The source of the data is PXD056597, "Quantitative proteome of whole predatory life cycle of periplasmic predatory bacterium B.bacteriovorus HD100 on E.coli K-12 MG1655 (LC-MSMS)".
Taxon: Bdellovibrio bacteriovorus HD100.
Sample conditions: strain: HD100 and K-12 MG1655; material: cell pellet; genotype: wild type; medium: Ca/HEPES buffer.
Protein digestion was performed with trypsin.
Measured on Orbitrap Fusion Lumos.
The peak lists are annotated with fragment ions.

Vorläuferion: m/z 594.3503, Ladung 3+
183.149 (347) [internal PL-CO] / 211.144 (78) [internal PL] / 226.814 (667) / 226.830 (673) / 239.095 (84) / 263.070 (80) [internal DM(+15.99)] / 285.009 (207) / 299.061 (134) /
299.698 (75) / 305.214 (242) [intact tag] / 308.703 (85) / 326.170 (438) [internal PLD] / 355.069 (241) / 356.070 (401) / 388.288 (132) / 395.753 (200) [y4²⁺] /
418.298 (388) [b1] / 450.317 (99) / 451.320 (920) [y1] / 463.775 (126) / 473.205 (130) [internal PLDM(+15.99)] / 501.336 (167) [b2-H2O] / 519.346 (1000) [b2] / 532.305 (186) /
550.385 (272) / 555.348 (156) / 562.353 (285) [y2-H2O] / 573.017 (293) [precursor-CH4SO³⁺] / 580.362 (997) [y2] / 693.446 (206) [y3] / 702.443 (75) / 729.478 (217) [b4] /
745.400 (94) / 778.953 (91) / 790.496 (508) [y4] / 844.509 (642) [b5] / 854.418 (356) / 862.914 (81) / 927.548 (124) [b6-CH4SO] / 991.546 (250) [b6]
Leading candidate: (+304.21)-ITPLDM(+15.99)PIEK(+304.21) (about even); or (+304.21)-LTPLDM(+15.99)PIEK(+304.21) (about even)
The I/L forms fit the peaks equally well.
Measured neutral mass: 1780.029 Da